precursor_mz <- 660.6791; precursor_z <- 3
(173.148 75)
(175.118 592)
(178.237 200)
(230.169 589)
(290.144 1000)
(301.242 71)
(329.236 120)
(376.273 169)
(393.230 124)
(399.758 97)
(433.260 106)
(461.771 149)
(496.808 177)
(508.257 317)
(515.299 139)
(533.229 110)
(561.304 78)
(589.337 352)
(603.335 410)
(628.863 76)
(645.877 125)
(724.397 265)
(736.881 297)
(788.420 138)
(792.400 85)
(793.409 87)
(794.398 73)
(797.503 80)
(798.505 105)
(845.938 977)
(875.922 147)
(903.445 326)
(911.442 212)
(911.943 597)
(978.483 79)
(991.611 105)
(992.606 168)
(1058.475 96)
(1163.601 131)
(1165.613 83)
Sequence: (tmt)-YDK(tmt)GPWLEQDDR
Probability correct: 99%
PTMs: a TMT 6/10/11-plex tag on the N-terminus and a TMT 6/10/11-plex tag on K3 | Chemical formula: C83[13C]8H136N20[15N]2O27 | Calculated mass: 1979.0154 Da | Error: +0.0 ppm | Backbone bonds with an ion: 9 of 11 | Protein: NADH dehydrogenase [ubiquinone] 1 alpha subcomplex subunit 10, mitochondrial (NDUFA10, A0ABI7X5N5) | Taxon: Felis catus
Ions assigned:
| m/z | ion |
|---|---|
| 175.118 | y1 +R |
| 290.144 | y2 +D |
| 533.229 | y4 +QD |
| 1058.475 | y8 |
| 736.881 | y10++ +K(tmt)G |
| 794.398 | y11++ +D |
| 393.230 | b1 +(tmt)-Y |
| 508.257 | b2 +D |
| 433.260 | b3++ +K(tmt) |
| 461.771 | b4++ +G |
| 603.335 | b6++ +PW |
| 724.397 | b8++ +LE |
| 788.420 | b9++ +Q |
| 845.938 | b10++ +D |
| 903.445 | b11++ +D |
| 230.169 | whole tag |

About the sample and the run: organism=Felis catus. The sample: material: kidney cortex. Enzymatic digestion was performed using trypsin. MS instrument: Orbitrap Fusion Lumos.